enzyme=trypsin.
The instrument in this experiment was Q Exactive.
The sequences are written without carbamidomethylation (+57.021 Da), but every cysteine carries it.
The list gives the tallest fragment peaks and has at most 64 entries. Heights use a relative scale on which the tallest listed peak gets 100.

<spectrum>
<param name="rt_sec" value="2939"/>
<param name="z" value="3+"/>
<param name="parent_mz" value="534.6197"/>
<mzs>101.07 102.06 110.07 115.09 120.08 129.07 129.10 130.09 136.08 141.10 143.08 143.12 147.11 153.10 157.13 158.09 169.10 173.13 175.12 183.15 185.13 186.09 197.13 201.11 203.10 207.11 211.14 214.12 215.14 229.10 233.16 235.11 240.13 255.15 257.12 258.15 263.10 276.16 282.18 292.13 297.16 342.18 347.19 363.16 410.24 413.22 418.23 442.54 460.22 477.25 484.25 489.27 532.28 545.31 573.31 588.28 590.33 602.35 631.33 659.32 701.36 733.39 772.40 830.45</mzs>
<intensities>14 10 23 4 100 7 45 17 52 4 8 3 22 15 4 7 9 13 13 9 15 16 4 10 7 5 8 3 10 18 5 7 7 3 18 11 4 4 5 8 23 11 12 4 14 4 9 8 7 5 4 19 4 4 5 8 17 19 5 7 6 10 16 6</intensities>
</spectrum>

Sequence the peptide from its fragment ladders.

For the precursor at m/z 534.6197 in charge state 3+, the neutral mass is 1600.837 Da.

y ions: C-terminus first, starting mass water plus a proton (19.018):
y1 147.11: +128.09 = K
y2 276.16: +129.05 = E
y3 347.19: +71.03 = A
y4 418.23: +71.04 = A
y5 489.27: +71.04 = A
y6 602.35: +113.08 = L/I
y7 733.39: +131.04 = M
y8 830.45: +97.06 = P
Interval from the last y ion to the full peptide (MH+): 771.39 = residues left unassigned

b series read N-terminus first; origin at a proton (1.007):
b2 211.14: +210.13 = a gap that could be L/I + P
b3 282.18: +71.04 = A
b4 410.24: +128.06 = Q
b5 573.31: +163.07 = Y
b6 701.36: +128.05 = Q
b7 772.40: +71.04 = A

Result: <210.13>AQYQAPMLAAAEK, incomplete where a mass is shown. Leu and Ile weigh the same, so both are written L.

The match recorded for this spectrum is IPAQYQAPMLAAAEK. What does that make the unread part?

Gap 210.13 -> IP (210.137)
The peptide's calculated mass is 1600.828 Da.

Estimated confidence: 0.99
Annotated peaks:
m/z 101.07: imm Q
m/z 102.06: imm E
m/z 129.10: y1-H2O
m/z 130.09: y1-NH3
m/z 136.08: imm Y
m/z 147.11: y1
m/z 183.15: a2
m/z 201.11: y4-NH3^2+
m/z 211.14: b2
m/z 214.12: internal AAA
m/z 258.15: y2-H2O
m/z 276.16: y2
m/z 282.18: b3
m/z 297.16: internal PAQ
m/z 342.18: internal PML
m/z 347.19: y3
m/z 363.16: internal AQY
m/z 410.24: b4
m/z 413.22: internal APML
m/z 418.23: y4
m/z 460.22: internal PAQY
m/z 489.27: y5
m/z 545.31: a5
m/z 573.31: b5
m/z 588.28: internal PAQYQ
m/z 602.35: y6
m/z 659.32: internal PAQYQA
m/z 701.36: b6
m/z 733.39: y7
m/z 772.40: b7
m/z 830.45: y8